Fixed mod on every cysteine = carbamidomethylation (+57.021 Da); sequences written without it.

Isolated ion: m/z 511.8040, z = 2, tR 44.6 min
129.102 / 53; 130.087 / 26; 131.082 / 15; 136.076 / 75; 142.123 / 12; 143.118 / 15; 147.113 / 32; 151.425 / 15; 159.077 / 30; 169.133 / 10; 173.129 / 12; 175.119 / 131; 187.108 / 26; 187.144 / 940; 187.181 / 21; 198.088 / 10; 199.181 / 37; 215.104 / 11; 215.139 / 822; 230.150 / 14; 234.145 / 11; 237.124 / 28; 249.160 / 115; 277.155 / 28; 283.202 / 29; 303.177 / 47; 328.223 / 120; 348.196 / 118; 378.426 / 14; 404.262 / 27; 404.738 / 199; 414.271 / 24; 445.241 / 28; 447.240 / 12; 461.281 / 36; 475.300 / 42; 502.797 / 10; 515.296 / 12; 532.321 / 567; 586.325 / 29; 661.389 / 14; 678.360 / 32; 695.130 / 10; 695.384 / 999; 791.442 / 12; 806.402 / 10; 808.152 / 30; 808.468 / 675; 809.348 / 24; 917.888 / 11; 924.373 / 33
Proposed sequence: LTIFSGRTK [0.75]; or anything else [0.25]
Neutral mass: 1021.593 Da
Explained peaks: 129.102 = y1-H2O, 130.087 = y1-NH3, 147.113 = y1, 187.144 = a2, 215.139 = b2, 230.150 = y2-H2O, 328.223 = b3, 348.196 = y6++, 404.262 = y3, 404.738 = y7++, 461.281 = y4, 502.797 = precursor-H2O++, 678.360 = y6-NH3, 695.384 = y6, 791.442 = y7-NH3, 808.468 = y7

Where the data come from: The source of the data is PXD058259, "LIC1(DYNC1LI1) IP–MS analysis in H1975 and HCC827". Sample: Homo sapiens. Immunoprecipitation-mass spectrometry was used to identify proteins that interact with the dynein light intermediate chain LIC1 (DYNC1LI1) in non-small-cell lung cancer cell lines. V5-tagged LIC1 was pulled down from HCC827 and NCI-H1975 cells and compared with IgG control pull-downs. Protease for the digest: trypsin. Fragment ions were generated by HCD.